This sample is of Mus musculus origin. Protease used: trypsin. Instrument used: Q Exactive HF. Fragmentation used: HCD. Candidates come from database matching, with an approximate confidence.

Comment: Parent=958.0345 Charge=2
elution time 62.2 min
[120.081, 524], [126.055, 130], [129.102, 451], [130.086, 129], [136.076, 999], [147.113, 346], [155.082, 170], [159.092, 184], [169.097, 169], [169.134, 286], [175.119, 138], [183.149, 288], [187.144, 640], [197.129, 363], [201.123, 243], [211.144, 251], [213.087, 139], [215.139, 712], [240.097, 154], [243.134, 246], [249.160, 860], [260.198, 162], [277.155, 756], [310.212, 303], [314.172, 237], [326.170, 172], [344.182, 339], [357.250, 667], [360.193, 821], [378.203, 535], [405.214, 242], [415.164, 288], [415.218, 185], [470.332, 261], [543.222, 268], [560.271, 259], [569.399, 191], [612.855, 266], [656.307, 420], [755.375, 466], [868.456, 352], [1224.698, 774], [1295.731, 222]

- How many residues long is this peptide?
  Length: 17 residues.

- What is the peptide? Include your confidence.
  YLTLEAPGMEQIVLPIK (secure, 99%)

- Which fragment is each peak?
  * 136.076 = Y immonium
* 249.160 = a2+
* 360.193 = b3-H2O+
* 1224.698 = y11+
* 277.155 = b2+
* 215.139 = int(LT)
* 357.250 = y3+
* 187.144 = int(LT-CO)
* 378.203 = b3+
* 129.102 = y1-H2O+
* 656.307 = int(PGMEQI)
* 197.129 = int(LT-H2O)
* 147.113 = y1+
* 344.182 = int(TLE)
* 310.212 = int(VLP)
* 183.149 = int(LP-CO)
* 415.164 = int(PGME)
* 543.222 = int(PGMEQ)
* 612.855 = y11++
* 470.332 = y4+
* 211.144 = int(LP)
* 243.134 = int(LE)
* 314.172 = int(LEA)
* 1295.731 = y12+
* 569.399 = y5+
* 415.218 = int(TLEA)
* 326.170 = int(TLE-H2O)
* 155.082 = int(PG)
* 169.097 = int(AP)
* 260.198 = y2+
* 130.086 = y1-NH3+